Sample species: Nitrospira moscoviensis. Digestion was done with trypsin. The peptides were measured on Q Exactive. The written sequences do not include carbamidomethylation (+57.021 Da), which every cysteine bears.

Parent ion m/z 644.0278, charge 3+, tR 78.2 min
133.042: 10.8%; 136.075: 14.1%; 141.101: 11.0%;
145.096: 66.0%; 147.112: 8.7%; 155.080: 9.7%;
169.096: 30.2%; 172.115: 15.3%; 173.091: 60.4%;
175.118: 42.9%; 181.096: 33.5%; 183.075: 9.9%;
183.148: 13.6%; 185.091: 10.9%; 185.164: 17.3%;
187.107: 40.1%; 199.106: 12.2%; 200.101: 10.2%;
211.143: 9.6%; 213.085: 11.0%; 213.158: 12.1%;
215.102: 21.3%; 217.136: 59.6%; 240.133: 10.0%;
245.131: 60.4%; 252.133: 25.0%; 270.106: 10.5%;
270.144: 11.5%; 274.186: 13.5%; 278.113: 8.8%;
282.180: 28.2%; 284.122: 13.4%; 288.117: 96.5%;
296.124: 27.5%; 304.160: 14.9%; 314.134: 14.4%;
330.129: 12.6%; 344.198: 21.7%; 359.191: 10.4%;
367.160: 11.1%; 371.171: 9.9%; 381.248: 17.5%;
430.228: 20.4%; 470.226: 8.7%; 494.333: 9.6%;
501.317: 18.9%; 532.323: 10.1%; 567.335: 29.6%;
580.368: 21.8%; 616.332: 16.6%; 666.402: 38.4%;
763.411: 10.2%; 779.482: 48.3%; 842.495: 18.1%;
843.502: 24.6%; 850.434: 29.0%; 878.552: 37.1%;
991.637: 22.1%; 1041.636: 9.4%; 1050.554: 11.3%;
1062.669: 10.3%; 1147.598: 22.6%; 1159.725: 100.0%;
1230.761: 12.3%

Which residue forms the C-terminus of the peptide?
R (arginine).

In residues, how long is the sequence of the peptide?
Number of residues: 19.

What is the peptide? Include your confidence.
TADVDPTAPALVIVGHVVR - 0.99

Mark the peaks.
y1 = 175.12, y2 = 274.19, y5 = 567.34, y6 = 666.40, y7 = 779.48, y8 = 878.55, y9 = 991.64, y10 = 1062.67, y11 = 1159.73, y11^2 = 580.37, y12 = 1230.76, b2 = 173.09, b3 = 288.12, b2-H2O = 155.08, b3-H2O = 270.11, a2 = 145.10, int AP-CO = 141.10, int AP = 169.10, int PT-H2O = 181.10, int DP-CO = 185.09, int LV-CO = 185.16, int DV-CO = 187.11, int PT = 199.11, int DP = 213.09, int LV = 213.16, int DV = 215.10, int APA = 240.13, int PTA-H2O = 252.13, int PTA = 270.14, int PAL = 282.18, int DPT-H2O = 296.12, int DPT = 314.13, int DVD = 330.13, int PALV = 381.25, int PALVI = 494.33
Likely also present: AQSEPLCPSLSFDAALAR, charge 3, m/z 644.98; its peaks: b2 = 200.10, y7 = 763.41, y8 = 850.43, y10 = 1050.55, y11 = 1147.60